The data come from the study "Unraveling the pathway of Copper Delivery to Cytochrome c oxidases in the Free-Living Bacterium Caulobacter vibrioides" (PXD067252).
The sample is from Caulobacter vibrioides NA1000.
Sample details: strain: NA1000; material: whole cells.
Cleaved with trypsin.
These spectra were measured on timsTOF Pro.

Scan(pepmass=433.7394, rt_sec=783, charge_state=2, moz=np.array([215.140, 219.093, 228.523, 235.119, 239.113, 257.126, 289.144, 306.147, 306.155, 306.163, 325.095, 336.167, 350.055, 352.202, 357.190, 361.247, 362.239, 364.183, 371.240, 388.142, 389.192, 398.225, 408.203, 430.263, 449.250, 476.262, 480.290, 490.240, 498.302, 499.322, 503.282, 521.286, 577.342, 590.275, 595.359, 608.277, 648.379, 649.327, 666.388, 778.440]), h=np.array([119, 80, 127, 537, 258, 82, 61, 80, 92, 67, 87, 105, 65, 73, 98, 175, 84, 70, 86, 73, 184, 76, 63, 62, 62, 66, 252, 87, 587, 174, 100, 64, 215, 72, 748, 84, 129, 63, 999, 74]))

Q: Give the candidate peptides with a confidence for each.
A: AEAPHTLK
Chance of being right: 0.99

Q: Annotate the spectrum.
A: int. TL (215.140), int. PH (235.119), int. HT (239.113), int. APH (306.155), int. PHT (336.167), int. HTL (352.202), y3 (361.247), y7++ (398.225), int. PHTL (449.250), y4-H2O (480.290), y4 (498.302), y5-H2O (577.342), y5 (595.359), y6-H2O (648.379), y6 (666.388)

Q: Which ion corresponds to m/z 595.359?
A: It is y5 at m/z 595.359: the last 5 residues (PHTLK), charge 1+.

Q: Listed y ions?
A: y3, y4, y5, y6 and y7.

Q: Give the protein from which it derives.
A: Ribonuclease P protein component (rnpA, B8H1E9), residues 2 to 9.